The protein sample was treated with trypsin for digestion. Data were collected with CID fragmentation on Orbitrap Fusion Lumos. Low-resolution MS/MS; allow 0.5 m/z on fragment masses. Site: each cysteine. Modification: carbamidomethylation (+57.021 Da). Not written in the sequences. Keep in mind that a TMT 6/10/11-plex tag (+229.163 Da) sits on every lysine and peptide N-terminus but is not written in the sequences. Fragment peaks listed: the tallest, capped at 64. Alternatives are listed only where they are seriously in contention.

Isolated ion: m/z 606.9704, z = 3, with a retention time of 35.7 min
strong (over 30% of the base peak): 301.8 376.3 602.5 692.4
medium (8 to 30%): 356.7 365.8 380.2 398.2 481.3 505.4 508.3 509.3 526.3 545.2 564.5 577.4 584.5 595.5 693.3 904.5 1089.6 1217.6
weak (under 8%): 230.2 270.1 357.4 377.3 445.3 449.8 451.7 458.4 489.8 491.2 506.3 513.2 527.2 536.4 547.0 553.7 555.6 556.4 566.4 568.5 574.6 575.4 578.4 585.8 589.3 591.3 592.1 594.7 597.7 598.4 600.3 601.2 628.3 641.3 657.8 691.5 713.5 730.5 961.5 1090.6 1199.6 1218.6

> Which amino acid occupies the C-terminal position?
Lysine, i.e. K.

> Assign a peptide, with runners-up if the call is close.
M(+15.99)EADPDGQQPEK 99%

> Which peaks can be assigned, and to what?
376.3	y1+ +K
505.4	y2+ +E
602.5	y3+ +P
301.8	y3++
730.5	y4+ +Q
365.8	y4++
458.4	y6++ +GQ
564.5	y8++ +PD
577.4	b3+ +M(+15.99)EA
692.4	b4+ +D
904.5	b6+ +PD
961.5	b7+ +G
481.3	b7++
1089.6	b8+ +Q
545.2	b8++
1217.6	b9+ +Q
584.5	y3-H2O+
536.4	b8-H2O++
1199.6	b9-H2O+
578.4	b3+ 13C
693.3	b4+ 13C
1090.6	b8+ 13C
1218.6	b9+ 13C